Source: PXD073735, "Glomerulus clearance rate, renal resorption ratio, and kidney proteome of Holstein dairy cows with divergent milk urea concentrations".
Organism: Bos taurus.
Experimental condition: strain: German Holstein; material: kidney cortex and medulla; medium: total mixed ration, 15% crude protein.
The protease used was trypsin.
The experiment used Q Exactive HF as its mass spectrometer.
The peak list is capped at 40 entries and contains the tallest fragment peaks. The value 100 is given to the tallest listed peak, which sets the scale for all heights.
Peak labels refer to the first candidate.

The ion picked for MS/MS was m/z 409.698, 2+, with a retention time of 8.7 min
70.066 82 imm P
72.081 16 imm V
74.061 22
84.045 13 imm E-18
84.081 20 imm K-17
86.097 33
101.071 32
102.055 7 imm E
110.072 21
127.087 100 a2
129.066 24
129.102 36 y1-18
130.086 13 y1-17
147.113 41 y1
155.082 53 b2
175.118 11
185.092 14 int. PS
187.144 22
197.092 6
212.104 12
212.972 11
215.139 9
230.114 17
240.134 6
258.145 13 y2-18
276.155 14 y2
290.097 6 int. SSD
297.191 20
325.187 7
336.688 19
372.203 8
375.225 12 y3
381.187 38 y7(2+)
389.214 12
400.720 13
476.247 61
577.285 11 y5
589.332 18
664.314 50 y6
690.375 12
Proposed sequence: GPSSDVEK, 0.99
Calculated monoisotopic mass: 817.3818 Da
Bonds covered: 6 of 7
From protein: Vigilin (HDLBP, A0A3Q1NND0)
Protein positions: 704-711
Protein's organism: Bos taurus
Stretches of unproven order: S4-D5